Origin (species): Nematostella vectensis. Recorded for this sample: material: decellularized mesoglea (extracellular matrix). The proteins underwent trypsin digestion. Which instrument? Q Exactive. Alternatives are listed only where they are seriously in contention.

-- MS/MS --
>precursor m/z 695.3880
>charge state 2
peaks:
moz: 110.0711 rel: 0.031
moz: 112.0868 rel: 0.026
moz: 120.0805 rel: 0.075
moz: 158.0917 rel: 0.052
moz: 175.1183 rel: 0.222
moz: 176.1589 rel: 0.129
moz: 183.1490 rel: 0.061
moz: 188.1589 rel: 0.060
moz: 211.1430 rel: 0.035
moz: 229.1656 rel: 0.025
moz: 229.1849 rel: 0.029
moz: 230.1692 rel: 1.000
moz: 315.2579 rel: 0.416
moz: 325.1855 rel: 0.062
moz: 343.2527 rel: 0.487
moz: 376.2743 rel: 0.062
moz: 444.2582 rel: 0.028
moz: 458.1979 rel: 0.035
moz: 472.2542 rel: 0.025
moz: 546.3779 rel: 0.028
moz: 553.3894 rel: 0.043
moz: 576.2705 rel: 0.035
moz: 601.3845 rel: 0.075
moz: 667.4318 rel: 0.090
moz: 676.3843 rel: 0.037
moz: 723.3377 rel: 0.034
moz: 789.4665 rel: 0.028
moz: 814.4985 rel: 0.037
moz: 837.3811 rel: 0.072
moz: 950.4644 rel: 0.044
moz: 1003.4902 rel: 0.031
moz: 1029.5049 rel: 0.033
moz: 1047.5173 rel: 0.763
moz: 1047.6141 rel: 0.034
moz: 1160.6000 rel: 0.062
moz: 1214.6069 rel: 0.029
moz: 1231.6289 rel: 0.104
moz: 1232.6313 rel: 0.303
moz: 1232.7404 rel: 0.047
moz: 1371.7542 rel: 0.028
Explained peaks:
ion	m/z
y1	175.12
y5	576.27
y6	723.34
y7	837.38
y8	950.46
y9	1047.52
b1	343.25
b3	553.39
b4	667.43
b5	814.50
y1-NH3	158.09
y4-NH3	458.20
y9-H2O	1029.50
a1	315.26
int. PL-CO	183.15
int. PL	211.14
int. PLN	325.19
int. PLNF	472.25
imm(R-NH3)	112.09
imm(F)	120.08
cleaved tag	230.17
Possible peptides: {"(tmt)-LPLNFTNGER": "99%"}
Theoretical neutral mass: 1388.7615 Da; Precursor error: -0.0 ppm; Backbone bonds with an ion: 6 of 9; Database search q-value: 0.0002; From protein: N-alpha-acetyltransferase 15, NatA auxiliary subunit (NEMVEDRAFT_v1g107042, A7S752); Position in protein: 297-306; Neutral mass: 1388.761 Da